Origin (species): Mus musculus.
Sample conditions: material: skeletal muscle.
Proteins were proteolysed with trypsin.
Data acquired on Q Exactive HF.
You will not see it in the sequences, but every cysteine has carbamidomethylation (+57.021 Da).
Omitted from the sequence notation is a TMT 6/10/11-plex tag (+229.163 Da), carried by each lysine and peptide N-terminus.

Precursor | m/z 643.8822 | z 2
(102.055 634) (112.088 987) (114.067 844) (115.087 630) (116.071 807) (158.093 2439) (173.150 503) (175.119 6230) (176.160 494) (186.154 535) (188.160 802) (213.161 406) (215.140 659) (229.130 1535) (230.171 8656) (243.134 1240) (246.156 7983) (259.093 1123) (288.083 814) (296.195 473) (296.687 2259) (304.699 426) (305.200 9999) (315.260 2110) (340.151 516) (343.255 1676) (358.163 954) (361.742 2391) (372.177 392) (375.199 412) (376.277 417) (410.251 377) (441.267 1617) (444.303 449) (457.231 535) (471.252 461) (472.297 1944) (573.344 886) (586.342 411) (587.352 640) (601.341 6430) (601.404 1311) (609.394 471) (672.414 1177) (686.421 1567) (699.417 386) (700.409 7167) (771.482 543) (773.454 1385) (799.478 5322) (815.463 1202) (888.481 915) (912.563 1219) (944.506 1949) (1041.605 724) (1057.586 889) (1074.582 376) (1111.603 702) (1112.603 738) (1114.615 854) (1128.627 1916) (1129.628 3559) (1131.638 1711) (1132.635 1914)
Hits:
1. IEEVVLEAR	near certain, 99%
Precursor mass error: +4.2 ppm | Share of listed intensity explained: 62% | Bond coverage: 8 of 8 | Protein match: Glycogen debranching enzyme (Agl, F8VPN4) | Protein positions: 772-780 | Residues whose order the peaks leave open: none
What each peak is:
(102.055 634) [Imm-E] (112.088 987) [Imm-R-NH3] (114.067 844) [?] (115.087 630) [?] (116.071 807) [?] (158.093 2439) [y1-NH3+] (173.150 503) [?] (175.119 6230) [y1+] (176.160 494) [?] (186.154 535) [?] (188.160 802) [?] (213.161 406) [internal-VL] (215.140 659) [internal-LE-CO] (229.130 1535) [y2-NH3+] (230.171 8656) [cleaved tag] (243.134 1240) [internal-LE] (246.156 7983) [y2+] (259.093 1123) [internal-EE] (288.083 814) [?] (296.195 473) [?] (296.687 2259) [?] (304.699 426) [?] (305.200 9999) [?] (315.260 2110) [a1+] (340.151 516) [internal-EEV-H2O] (343.255 1676) [b1+] (358.163 954) [internal-EEV] (361.742 2391) [?] (372.177 392) [?] (375.199 412) [y3+] (376.277 417) [?] (410.251 377) [?] (441.267 1617) [?] (444.303 449) [a2+] (457.231 535) [internal-EEVV] (471.252 461) [?] (472.297 1944) [b2+] (573.344 886) [a3+] (586.342 411) [?] (587.352 640) [y5+] (601.341 6430) [b3+] (601.404 1311) [?] (609.394 471) [?] (672.414 1177) [a4+] (686.421 1567) [y6+] (699.417 386) [?] (700.409 7167) [b4+] (771.482 543) [a5+] (773.454 1385) [?] (799.478 5322) [b5+] (815.463 1202) [y7+] (888.481 915) [?] (912.563 1219) [b6+] (944.506 1949) [y8+] (1041.605 724) [b7+] (1057.586 889) [?] (1074.582 376) [?] (1111.603 702) [?] (1112.603 738) [?] (1114.615 854) [?] (1128.627 1916) [?] (1129.628 3559) [?] (1131.638 1711) [?] (1132.635 1914) [?]